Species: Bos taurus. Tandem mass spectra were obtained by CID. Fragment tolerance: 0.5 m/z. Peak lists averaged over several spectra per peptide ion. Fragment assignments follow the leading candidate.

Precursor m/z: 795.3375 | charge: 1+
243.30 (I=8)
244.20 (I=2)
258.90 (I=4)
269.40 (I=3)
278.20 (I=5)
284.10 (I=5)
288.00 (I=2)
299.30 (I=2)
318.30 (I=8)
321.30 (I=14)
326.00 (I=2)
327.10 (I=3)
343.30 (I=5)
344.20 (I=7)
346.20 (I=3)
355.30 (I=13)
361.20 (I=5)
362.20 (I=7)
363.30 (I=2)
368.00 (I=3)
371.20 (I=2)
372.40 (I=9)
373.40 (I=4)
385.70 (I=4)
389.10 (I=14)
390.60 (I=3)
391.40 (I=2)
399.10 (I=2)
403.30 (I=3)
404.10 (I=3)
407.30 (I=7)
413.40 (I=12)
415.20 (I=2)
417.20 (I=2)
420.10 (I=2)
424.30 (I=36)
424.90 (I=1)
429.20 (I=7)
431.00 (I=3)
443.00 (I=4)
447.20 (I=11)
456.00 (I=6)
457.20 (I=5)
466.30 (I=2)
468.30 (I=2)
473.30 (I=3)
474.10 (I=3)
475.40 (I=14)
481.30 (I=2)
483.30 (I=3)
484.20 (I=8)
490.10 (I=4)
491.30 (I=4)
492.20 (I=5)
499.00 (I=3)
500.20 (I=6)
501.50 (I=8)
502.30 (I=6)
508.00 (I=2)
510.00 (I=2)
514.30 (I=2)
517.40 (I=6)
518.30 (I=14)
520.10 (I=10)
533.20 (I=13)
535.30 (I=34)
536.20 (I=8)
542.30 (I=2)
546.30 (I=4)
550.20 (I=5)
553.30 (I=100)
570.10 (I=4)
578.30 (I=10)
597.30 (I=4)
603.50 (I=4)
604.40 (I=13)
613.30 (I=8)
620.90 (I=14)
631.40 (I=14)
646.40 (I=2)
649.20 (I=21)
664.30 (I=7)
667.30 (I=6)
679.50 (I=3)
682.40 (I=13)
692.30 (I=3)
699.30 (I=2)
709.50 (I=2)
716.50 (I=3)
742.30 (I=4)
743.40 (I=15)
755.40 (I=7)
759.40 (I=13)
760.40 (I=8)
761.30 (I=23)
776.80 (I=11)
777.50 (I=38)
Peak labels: y(3) +CAK 321.30, y(4) +C 424.30, y(5) +E 553.30, y(6) +E 682.40, b(4) 475.40, b(5) +C 578.30, y(5)-18 535.30, b(6)-18 631.40, p-18 777.50, y(5)-18 isotope 536.20
Possible identities: {"LEECCAK": 0.99}
Molecular formula: C31H54N8O12S2
Calculated monoisotopic mass: 794.3303 Da
Explained intensity: 36%
Backbone bonds with an ion: 5 of 6
Source protein: Albumin (ALB, P02769)
Order not shown by the fragments: A6-K7